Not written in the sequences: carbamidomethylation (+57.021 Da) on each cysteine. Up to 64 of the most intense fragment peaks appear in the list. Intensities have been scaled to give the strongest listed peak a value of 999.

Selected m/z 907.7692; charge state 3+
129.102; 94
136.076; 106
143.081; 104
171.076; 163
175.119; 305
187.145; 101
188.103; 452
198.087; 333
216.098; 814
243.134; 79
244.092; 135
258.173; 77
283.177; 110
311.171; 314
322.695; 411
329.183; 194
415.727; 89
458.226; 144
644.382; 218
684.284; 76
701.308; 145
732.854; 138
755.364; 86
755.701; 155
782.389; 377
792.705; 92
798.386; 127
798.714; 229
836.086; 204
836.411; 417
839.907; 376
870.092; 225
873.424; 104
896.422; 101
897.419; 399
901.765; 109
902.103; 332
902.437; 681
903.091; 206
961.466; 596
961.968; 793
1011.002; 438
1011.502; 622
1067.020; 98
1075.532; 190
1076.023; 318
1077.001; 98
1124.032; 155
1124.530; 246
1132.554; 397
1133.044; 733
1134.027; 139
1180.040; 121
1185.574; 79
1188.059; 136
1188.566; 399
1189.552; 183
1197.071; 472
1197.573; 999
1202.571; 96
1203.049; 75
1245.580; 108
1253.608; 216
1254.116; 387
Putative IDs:
1. NTIENEVKDDVYVNEEADEAIRR (prob. 99%)
Modified residues: none | Precursor mass error: -1.2 ppm | Explained intensity: 74% | Backbone bonds with an ion: 15 of 22 | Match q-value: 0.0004 | Neutral mass: 2720.286 Da | Order taken from the database: N1-T2, Y12-V13, N14-E16, A17-D18, A20-R22
Fragment ions:
* 1197.573 = y20²⁺ M+1
* 216.098 = b2
* 961.968 = y16²⁺ M+1
* 902.437 = p-NH3³⁺ M+1
* 1011.502 = y17²⁺ M+1
* 961.466 = y16²⁺
* 1197.071 = y20²⁺
* 188.103 = a2
* 1011.002 = y17²⁺
* 322.695 = y5²⁺
* 897.419 = y15²⁺
* 1188.566 = y20-NH3²⁺
* 1132.554 = y19²⁺
* 1254.116 = y21²⁺ M+1
* 782.389 = y13²⁺
* 839.907 = y14²⁺
* 198.087 = b2-H2O
* 902.103 = p-NH3³⁺
* 311.171 = b3-H2O
* 175.119 = y1
* 1124.530 = y19-NH3²⁺ M+1
* 644.382 = y5
* 1253.608 = y21²⁺
* 329.183 = b3
* 1075.532 = y18²⁺
* 1124.032 = y19-NH3²⁺
* 701.308 = b6
* 458.226 = b4
* 732.854 = y12²⁺
* 1188.059 = y20-H2O²⁺
* 244.092 = int EN
* 901.765 = p-H2O³⁺
* 136.076 = Y immonium
* 1067.020 = y18-NH3²⁺
* 1202.571 = y10
* 415.727 = y7²⁺
* 243.134 = int IE
* 258.173 = y4²⁺
* 684.284 = b6-NH3

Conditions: The sample was obtained from Saccharomyces cerevisiae. Recorded for this sample: strain: W303 background; material: cell extract immunoprecipitate; time: mid S-phase; extract: IgG immunoprecipitation, gel lane cut into 40 slices. The digest was prepared with trypsin. Note that the instrument was Orbitrap Exploris 480.